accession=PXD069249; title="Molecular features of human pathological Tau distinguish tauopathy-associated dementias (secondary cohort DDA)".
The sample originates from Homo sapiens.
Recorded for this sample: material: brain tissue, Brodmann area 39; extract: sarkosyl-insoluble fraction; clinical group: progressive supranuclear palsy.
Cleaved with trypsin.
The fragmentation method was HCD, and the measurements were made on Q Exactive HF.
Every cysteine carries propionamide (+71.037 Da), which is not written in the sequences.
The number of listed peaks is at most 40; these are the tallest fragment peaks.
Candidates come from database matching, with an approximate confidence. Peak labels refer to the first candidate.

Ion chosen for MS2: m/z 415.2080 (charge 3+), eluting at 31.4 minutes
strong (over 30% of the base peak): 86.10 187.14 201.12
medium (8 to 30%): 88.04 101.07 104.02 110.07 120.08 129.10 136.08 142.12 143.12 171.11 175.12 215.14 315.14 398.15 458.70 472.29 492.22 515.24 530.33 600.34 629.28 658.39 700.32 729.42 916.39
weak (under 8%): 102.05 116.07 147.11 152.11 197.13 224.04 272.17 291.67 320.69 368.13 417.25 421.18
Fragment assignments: -
Peptide: no peptide assigned